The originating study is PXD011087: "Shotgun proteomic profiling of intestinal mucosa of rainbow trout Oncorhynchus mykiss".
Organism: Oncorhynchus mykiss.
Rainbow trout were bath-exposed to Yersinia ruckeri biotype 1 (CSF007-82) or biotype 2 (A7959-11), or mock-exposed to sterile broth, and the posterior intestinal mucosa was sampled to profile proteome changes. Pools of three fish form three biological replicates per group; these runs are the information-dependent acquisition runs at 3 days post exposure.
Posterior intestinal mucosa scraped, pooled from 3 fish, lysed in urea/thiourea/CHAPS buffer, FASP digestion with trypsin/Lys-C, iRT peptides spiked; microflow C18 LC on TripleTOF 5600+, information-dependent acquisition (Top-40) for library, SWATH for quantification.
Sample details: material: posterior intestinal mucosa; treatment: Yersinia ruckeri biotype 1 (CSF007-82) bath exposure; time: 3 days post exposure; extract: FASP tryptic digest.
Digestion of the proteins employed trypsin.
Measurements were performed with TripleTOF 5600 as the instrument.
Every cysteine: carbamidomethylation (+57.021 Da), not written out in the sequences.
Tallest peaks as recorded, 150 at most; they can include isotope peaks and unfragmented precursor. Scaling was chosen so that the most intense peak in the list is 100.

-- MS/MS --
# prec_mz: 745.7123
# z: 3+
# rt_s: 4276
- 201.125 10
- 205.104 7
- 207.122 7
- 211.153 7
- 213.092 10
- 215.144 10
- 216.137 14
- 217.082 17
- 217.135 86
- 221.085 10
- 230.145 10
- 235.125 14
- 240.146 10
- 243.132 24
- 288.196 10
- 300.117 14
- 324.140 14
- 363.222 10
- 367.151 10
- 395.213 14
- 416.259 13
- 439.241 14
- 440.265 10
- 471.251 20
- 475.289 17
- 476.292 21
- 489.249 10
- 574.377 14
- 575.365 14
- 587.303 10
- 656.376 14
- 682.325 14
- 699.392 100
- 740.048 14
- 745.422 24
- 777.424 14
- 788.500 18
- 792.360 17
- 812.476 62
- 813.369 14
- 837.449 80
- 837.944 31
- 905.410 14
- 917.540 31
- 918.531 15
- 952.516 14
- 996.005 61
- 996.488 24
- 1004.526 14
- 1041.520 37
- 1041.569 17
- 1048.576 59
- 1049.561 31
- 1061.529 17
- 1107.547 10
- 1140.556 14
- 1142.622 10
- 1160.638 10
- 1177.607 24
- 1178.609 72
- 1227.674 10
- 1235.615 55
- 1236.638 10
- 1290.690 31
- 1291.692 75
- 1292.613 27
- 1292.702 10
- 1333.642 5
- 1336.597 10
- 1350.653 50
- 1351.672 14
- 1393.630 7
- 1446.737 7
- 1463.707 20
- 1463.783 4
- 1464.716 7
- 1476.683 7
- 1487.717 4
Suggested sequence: LMSETPLIDGHNDLPWQLR (confident)
Chemical formula: C99H155N27O30S
Calculated mass: 2234.1154 Da
Error: -0.1 ppm
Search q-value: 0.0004
Precursor neutral mass: 2234.115 Da
Labelled peaks:
| m/z | ion |
|---|---|
| 416.259 | y3 |
| 699.392 | y5 |
| 812.476 | y6 |
| 1178.609 | y9 |
| 1235.615 | y10 |
| 1350.653 | y11 |
| 837.449 | y14²⁺ |
| 996.005 | y17²⁺ |
| 1061.529 | y18²⁺ |
| 1333.642 | y11-NH3 |
| 1446.737 | y12-NH3 |
| 217.135 | a2 |
| 740.048 | precursor-NH3³⁺ |
| 837.944 | y14²⁺ isotope |